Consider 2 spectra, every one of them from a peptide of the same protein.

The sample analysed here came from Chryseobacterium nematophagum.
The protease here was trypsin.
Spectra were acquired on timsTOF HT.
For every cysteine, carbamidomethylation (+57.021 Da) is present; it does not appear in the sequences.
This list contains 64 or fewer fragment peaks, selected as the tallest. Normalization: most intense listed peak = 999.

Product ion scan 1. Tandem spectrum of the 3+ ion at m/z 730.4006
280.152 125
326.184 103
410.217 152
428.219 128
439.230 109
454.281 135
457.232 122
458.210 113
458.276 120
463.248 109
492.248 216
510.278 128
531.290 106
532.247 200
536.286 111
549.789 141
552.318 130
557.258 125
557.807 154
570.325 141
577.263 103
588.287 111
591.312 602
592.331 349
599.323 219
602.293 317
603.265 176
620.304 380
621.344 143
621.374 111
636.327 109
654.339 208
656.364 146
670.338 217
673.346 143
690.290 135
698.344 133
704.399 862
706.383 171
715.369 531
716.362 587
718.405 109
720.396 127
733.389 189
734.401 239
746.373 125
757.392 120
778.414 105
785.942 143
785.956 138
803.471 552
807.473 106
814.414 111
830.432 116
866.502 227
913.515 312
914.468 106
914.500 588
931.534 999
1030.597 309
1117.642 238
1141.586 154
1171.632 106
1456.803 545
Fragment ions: 492.248 y4, 591.312 y5 +V, 704.399 y6 +L, 803.471 y7 +V, 931.534 y8 +Q, 1030.597 y9 +V, 1117.642 y10 +S, 1456.803 y13 +PLE, 620.304 b6, 733.389 b7 +L, 830.432 b8 +P, 913.515 y8-H2O, 914.500 y8-NH3, 720.396 y13-NH3 2+, 532.247 b5-NH3, 602.293 b6-H2O, 715.369 b7-H2O, 716.362 b7-NH3, 1141.586 b11-H2O
Plausible peptides:
- ASLYNALPLESVQVLVDVMK, high, 99%

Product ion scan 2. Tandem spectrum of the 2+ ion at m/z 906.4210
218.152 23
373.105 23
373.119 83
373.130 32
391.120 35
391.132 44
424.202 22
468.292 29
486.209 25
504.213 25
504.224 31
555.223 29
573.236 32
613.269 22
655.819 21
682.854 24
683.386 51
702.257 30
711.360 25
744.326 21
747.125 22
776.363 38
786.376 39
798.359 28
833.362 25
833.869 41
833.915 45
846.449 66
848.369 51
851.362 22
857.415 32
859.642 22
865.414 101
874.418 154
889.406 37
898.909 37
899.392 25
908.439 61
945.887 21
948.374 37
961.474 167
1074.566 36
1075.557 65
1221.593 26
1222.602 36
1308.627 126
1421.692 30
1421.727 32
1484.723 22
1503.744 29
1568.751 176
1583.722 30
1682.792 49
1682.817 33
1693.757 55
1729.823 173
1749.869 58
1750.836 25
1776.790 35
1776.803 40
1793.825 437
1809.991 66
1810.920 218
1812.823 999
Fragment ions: 218.152 y2 +AK, 468.292 y4 +HI, 683.386 y6 +SQ, 846.449 y7 +Y, 961.474 y8 +D, 1074.566 y9 +L, 1221.593 y10 +M(ox), 1308.627 y11 +S, 1421.692 y12 +L, 711.360 y12 2+, 1568.751 y13 +M(ox), 1682.792 y14 +N, 391.132 b3 +ENM(ox), 504.213 b4 +L, 851.362 b7 +SM(ox)L, 833.362 b14 2+, 776.363 y13-NH3 2+, 373.119 b3-H2O, 486.209 b4-H2O, 573.236 b5-H2O, 948.374 b8-H2O, 874.418 parent-CH4SO 2+, 833.869 b14 2+ M+1, 1222.602 y10 M+1
Plausible peptides:
- ENM(ox)LSM(ox)LDYSQHIAK, high, 99%

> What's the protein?
Phosphoserine aminotransferase (serC, A0A3M7LCU4).

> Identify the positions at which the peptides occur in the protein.
ENMLSMLDYSQHIAK (216-230), ASLYNALPLESVQVLVDVMK (332-351).

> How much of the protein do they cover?
10% of the sequence (35 out of 354 residues).